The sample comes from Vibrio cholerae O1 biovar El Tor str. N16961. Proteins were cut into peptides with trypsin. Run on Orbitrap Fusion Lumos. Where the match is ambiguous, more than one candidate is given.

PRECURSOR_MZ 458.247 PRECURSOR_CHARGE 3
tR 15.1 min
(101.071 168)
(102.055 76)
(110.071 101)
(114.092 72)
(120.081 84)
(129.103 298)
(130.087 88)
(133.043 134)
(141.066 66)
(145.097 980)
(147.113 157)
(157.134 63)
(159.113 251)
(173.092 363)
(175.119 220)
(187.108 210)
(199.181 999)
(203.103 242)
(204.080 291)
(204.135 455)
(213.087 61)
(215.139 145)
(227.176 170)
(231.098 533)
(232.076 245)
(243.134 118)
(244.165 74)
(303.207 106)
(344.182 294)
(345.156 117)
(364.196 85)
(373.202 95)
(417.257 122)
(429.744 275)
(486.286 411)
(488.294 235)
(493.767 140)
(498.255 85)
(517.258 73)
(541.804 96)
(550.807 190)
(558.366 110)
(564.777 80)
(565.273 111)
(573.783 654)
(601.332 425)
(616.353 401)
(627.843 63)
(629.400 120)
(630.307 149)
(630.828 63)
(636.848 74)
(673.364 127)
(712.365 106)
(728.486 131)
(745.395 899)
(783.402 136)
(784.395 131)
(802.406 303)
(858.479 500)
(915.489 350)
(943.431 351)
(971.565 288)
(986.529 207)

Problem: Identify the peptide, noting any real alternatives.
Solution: LIC[Carbamidomethyl]AIERPTDGK, probability 0.99

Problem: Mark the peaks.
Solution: a2+ (199.181) | y10++ (573.783) | y2+ (204.135) | y8+ (915.489) | y7+ (802.406) | y1-H2O+ (129.103) | y2-NH3+ (187.108) | y9+ (986.529) | b2+ (227.176) | y1+ (147.113) | y9++ (493.767) | Imm-C(cam) (133.043) | y7-H2O+ (784.395) | y6+ (673.364) | y10-NH3++ (565.273) | y1-NH3+ (130.087) | y10-H2O++ (564.777) | Imm-E (102.055) | y5+ (517.258)
Apparently also in the isolation window: TATELIEQANKR, 3+, precursor 458.58. Ions: b2+ (173.092) | y1+ (175.119) | y3+ (417.257) | y4+ (488.294) | y5+ (616.353) | y6+ (745.395) | y7+ (858.479) | y8+ (971.565)